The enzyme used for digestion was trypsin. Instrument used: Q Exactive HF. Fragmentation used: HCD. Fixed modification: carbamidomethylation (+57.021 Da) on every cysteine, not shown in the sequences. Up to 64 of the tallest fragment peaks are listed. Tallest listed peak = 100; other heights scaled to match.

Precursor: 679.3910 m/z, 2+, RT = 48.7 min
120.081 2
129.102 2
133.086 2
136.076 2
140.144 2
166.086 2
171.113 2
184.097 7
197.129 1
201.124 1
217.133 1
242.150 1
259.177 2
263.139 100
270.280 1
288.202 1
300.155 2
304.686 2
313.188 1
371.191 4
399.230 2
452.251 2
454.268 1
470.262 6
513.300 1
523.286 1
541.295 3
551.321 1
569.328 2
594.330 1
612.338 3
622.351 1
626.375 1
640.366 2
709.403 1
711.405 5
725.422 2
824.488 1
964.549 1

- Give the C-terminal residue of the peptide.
  That is phenylalanine (F).

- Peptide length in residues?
  13 residues long.

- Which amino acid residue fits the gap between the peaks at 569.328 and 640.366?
  It works out to 71.038, which fits alanine (A) (residue mass 71.037).

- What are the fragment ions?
  263.139 → y_2
470.262 → b_4
711.405 → b_7
371.191 → int. AAK[Succinyl]
300.155 → int. AK[Succinyl]
120.081 → imm F
640.366 → b_6
452.251 → b_4-H2O
171.113 → b_2
569.328 → b_5
166.086 → y_1
594.330 → y_11^2
622.351 → b_6-H2O
824.488 → b_8
242.150 → b_3
454.268 → b_9-H2O^2
551.321 → b_5-H2O
964.549 → b_10-H2O

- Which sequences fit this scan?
  VAAK[Succinyl]VAALTGLPF
Probability correct: 0.90

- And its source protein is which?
  Fumarate hydratase, mitochondrial (Fh, P97807), residues 290 to 302.

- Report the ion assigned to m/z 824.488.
  m/z 824.488, ion b_8, the first 8 residues (VAAKVAAL), charge 1+.